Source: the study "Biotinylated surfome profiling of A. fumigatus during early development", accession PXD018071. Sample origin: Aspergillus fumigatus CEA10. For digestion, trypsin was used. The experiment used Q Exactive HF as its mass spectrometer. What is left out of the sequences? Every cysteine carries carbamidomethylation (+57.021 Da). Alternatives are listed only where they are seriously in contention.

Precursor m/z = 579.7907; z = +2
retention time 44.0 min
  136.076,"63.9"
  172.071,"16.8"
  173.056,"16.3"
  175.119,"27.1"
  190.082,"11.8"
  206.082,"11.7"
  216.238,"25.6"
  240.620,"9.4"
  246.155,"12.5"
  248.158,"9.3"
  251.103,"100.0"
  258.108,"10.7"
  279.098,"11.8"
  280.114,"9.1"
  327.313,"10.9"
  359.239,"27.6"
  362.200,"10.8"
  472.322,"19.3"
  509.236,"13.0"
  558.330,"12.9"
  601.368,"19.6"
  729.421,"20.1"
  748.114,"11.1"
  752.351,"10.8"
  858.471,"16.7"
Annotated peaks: 175.119 [y_1 +R], 246.155 [y_2 +A], 359.239 [y_3 +L], 472.322 [y_4 +I], 601.368 [y_5 +E], 729.421 [y_6 +Q], 858.471 [y_7 +E], 173.056 [b_2 +DG]
Leading candidate: DGQEQEILAR
Reliability: 99%
Mods: none
Formula: C47H79N15O19
Backbone bonds with an ion: 8 of 9
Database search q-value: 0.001
Measured neutral mass: 1157.567 Da